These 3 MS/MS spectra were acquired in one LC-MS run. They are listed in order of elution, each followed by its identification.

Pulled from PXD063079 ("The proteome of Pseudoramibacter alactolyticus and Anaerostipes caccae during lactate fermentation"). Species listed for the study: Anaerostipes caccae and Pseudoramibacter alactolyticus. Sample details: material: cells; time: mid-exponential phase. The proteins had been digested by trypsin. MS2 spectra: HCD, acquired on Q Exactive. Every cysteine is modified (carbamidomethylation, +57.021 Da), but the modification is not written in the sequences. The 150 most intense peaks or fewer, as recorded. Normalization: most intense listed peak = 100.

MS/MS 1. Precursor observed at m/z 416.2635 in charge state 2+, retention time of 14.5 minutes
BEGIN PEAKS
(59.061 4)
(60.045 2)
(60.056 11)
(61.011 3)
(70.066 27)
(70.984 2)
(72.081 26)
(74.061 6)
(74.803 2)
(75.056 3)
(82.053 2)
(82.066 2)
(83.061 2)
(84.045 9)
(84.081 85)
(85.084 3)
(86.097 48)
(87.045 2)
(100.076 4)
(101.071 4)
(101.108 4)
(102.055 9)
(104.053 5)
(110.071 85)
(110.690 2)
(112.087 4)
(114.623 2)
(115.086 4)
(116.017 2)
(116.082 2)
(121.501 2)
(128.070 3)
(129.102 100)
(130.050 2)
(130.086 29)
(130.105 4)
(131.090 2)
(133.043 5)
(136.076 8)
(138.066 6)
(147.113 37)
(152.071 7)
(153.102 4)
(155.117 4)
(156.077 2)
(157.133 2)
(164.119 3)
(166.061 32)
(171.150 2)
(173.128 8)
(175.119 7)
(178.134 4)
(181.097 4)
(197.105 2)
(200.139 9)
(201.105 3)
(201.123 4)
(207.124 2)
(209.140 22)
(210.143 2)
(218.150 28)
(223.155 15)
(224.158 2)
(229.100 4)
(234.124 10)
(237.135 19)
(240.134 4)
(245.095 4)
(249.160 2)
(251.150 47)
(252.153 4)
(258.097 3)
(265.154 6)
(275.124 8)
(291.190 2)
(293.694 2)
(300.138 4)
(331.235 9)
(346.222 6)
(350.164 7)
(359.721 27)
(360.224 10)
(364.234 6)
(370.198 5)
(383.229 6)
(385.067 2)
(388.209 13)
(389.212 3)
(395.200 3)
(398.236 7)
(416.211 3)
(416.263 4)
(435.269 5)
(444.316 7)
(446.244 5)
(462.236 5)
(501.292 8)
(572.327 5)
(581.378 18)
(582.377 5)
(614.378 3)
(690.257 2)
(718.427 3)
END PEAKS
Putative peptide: IHHLIAK 0.99
Mods: none
Precursor error: -0.3 ppm
Explained intensity: 61%
Bonds covered: 6 of 6
Order not fixed by the main ion series: none
Matched peaks: imm(K-NH3) 84.081, imm(K-NH3)+i 85.084, imm(L/I) 86.097, imm(K) 101.108, imm(H) 110.071, y1-H2O 129.102, y1-NH3 130.086, y1-H2O+i 130.105, y1-NH3+i 131.090, y1 147.113, y2-H2O 200.139, y2-NH3 201.123, y2 218.150, a2 223.155, a2+i 224.158, b2 251.150, b2+i 252.153, y5^2 291.190, y3 331.235, y6^2 359.721, y6^2+i 360.224, int(HLI) 364.234, b3-H2O 370.198, b3 388.209, b3+i 389.212, p^2 416.263, int(HLIA) 435.269, y4 444.316, b4 501.292, y5 581.378, y5+i 582.377, b5 614.378, y6 718.427

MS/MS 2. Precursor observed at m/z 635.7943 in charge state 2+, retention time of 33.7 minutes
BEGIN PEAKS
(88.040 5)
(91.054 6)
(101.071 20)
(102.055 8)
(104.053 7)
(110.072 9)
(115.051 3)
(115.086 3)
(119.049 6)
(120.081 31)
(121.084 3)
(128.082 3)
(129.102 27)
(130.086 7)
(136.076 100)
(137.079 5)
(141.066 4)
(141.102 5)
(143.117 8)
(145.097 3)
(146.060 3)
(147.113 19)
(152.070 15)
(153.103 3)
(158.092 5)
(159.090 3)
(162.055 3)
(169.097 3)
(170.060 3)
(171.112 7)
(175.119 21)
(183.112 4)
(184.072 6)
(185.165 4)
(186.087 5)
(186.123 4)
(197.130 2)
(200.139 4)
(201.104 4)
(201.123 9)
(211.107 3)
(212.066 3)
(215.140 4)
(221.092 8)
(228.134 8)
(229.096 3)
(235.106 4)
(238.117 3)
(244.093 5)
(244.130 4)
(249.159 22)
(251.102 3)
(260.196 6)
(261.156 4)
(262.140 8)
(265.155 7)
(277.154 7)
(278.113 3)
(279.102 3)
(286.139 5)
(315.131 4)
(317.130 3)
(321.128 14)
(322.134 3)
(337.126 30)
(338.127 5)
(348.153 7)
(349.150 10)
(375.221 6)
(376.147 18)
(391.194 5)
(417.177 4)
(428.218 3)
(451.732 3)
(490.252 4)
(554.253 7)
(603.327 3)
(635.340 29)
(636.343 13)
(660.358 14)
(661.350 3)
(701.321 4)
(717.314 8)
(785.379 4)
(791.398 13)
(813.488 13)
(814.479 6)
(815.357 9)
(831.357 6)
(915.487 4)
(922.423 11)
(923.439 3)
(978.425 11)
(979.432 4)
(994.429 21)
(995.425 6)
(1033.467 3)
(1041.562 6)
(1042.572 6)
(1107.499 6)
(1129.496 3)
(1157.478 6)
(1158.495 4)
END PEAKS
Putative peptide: YGQMMGLDIDK 0.99
Mods: none
Precursor error: +0.6 ppm
Explained intensity: 35%
Bonds covered: 10 of 10
Order not fixed by the main ion series: none
Matched peaks: imm(D) 88.040, imm(Q) 101.071, imm(M) 104.053, y1-H2O 129.102, y1-NH3 130.086, imm(Y) 136.076, imm(Y)+i 137.079, y1 147.113, b2 221.092, y2-H2O 244.130, y2 262.140, int(GLD) 286.139, int(GQM) 317.130, b3 349.150, y3 375.221, int(MGLD) 417.177, y4 490.252, y10^2 554.253, y5 603.327, y6 660.358, y7 791.398, y8 922.423, y9-NH3 1033.467, y10 1107.499

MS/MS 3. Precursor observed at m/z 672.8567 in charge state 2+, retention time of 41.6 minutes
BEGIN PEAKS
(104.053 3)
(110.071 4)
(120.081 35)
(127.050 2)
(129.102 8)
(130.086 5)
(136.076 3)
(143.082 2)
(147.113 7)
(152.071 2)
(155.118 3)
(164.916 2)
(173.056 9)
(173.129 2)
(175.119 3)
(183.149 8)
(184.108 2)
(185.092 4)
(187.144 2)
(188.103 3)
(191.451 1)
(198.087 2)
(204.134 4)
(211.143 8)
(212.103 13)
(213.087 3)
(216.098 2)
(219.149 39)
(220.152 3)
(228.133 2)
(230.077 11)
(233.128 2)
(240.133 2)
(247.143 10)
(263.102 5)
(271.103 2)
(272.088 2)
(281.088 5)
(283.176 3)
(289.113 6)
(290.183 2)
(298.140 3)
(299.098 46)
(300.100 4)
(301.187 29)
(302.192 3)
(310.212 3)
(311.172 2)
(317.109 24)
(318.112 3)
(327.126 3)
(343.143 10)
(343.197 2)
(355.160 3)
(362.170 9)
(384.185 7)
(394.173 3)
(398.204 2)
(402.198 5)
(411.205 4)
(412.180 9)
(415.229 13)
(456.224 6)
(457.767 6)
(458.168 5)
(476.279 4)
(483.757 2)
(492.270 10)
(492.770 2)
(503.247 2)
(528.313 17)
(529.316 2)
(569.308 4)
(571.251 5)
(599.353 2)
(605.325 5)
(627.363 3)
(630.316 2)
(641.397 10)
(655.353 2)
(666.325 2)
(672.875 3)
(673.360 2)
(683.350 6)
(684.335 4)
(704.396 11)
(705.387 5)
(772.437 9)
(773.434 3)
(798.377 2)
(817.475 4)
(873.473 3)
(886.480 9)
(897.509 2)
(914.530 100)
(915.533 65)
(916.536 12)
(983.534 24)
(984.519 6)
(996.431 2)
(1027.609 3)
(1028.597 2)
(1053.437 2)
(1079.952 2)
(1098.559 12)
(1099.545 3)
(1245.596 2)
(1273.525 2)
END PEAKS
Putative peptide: VFDPNMILNPGK 0.99
Mods: none
Precursor error: +6.0 ppm
Explained intensity: 38%
Bonds covered: 10 of 11
Order not fixed by the main ion series: V1-F2
Matched peaks: imm(M) 104.053, imm(F) 120.081, y1-H2O 129.102, y1-NH3 130.086, y1 147.113, y2 204.134, a2 219.149, a2+i 220.152, b2 247.143, y3-H2O 283.176, y3 301.187, y3+i 302.192, int(DPN) 327.126, int(PNM) 343.143, b3 362.170, y4-NH3 398.204, y4 415.229, int(PNMI) 456.224, int(DPNM) 458.168, y9-NH3^2 483.757, y9^2 492.270, y9^2+i 492.770, y5 528.313, y5+i 529.316, int(PNMIL) 569.308, y6 641.397, int(PNMILN) 683.350, y7 772.437, y7+i 773.434, y8 886.480, y9 983.534, y10 1098.559